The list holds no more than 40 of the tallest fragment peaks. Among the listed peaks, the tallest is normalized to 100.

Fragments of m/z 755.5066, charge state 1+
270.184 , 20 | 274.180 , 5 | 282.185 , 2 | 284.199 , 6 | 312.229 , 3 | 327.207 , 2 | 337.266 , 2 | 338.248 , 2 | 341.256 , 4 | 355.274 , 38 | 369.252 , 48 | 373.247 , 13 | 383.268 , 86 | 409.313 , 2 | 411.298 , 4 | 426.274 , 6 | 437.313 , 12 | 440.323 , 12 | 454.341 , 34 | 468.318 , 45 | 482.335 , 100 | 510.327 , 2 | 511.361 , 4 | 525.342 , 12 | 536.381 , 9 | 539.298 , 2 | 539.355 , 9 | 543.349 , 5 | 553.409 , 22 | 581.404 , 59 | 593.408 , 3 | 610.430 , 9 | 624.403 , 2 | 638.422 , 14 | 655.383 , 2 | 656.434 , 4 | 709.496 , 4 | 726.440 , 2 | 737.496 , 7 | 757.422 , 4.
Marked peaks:
m/z 274.180: y3 +VGV
m/z 373.247: y4 +V
m/z 543.349: y6 +GI
m/z 656.434: y7 +L
m/z 270.184: b3 +VLG
m/z 383.268: b4 +I
m/z 482.335: b5 +V
m/z 581.404: b6 +V
m/z 638.422: b7 +G
m/z 355.274: a4
m/z 454.341: a5
m/z 553.409: a6
m/z 610.430: a7
m/z 737.496: p-H2O
m/z 284.199: int. LGI
m/z 312.229: int. IVV
m/z 369.252: int. GIVV
Matches:
1) VLGIVVGV	confident
Modified residues: none; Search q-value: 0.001; Protein match: CCR4-NOT transcription complex subunit 1 (CNOT1, A5YKK6); Position in protein: 1966-1973; Organism: Homo sapiens

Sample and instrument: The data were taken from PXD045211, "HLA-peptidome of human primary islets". Sample origin: Homo sapiens. The spectra come from peptides that were not subjected to protease digestion. Data were collected on timsTOF SCP.